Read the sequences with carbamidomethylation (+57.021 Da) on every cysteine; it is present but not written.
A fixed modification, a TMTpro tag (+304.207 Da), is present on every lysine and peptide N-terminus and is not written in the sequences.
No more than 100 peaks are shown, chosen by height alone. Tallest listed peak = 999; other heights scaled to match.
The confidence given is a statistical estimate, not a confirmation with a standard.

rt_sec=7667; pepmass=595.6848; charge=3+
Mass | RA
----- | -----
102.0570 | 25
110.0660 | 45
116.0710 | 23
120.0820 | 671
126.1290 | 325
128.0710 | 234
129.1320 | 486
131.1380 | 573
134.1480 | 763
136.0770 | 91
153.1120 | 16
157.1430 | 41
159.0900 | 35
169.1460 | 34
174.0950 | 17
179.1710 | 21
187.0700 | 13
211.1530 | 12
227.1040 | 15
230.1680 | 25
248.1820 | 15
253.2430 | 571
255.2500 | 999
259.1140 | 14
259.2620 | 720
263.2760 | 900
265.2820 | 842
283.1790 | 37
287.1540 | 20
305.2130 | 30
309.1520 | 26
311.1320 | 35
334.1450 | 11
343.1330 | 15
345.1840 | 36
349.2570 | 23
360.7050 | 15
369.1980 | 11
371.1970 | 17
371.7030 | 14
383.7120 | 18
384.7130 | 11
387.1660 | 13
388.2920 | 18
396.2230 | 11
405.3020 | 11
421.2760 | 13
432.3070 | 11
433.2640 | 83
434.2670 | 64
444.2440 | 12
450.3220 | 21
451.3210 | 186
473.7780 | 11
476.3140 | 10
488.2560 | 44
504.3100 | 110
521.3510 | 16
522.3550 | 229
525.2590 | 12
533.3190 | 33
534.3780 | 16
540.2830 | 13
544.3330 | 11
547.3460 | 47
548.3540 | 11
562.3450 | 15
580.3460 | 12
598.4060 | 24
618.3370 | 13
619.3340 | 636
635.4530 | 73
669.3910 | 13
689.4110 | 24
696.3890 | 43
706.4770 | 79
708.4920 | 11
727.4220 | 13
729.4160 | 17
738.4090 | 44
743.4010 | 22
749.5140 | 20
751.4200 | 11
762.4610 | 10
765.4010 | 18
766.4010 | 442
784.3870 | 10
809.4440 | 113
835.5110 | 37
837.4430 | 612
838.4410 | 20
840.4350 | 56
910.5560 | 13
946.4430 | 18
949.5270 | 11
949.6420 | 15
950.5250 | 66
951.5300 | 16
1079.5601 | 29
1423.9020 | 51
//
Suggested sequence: QADFAIEALAK
Assignment confidence: 70%
Close rivals: QADFALEALAK (confidence 25%)
I/L variants: identical fragment masses.
Annotated peaks, assuming the first: 451.3210 = y1; 522.3550 = y2; 635.4530 = y3; 706.4770 = y4; 835.5110 = y5; 433.2640 = b1; 504.3100 = b2; 619.3340 = b3; 766.4010 = b4; 837.4430 = b5; 950.5250 = b6; 1079.5601 = b7; 476.3140 = a2; 738.4090 = a4; 809.4440 = a5; 120.0820 = imm F; 305.2130 = tag ion; 126.1290 = reporter; 129.1320 = reporter; 131.1380 = reporter; 134.1480 = reporter; 838.4410 = b5 M+1; 951.5300 = b6 M+1

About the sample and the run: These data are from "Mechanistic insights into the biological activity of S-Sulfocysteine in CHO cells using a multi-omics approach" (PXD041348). Sample organism: Cricetulus griseus. The sample: run type: fraction series; strain: CHO-K1 GS; material: cells; extract: tryptic peptides, high pH reversed-phase fraction; fraction: fraction 3. Digestion of the proteins employed trypsin. Spectrometer: timsTOF Pro.